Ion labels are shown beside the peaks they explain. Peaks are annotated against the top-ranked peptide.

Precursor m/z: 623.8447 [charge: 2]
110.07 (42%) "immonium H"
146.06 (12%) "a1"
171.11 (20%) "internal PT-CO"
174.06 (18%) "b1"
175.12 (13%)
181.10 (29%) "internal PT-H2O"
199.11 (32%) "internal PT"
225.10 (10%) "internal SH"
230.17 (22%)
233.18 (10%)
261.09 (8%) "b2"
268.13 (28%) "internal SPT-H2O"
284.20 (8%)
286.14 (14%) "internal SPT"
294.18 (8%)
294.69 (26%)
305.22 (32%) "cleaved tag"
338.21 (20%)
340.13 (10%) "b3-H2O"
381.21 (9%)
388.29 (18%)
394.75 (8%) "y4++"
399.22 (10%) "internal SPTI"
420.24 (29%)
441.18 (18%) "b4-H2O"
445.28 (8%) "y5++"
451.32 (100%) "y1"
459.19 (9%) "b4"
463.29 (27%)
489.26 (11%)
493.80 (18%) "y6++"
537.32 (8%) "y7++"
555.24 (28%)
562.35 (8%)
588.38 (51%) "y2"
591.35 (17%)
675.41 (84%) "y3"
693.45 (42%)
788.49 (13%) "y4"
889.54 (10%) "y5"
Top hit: [+42.0106]-MSPTISHK[+304.2071]
P(correct): 0.99
Mods: acetylation on the N-terminus and a TMTpro tag on K8
Theoretical neutral mass: 1245.6712 Da
Bond coverage: 7 of 7
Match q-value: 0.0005
Precursor neutral mass: 1245.675 Da
Residues whose order the peaks leave open: none

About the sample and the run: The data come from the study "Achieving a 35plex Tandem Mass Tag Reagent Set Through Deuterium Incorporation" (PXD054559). The sample analysed here came from Homo sapiens. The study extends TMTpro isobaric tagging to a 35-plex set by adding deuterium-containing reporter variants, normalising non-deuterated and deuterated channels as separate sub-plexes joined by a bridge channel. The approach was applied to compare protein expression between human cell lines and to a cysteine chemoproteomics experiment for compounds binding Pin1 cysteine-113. Enzyme: trypsin. Note that fragmentation was by HCD.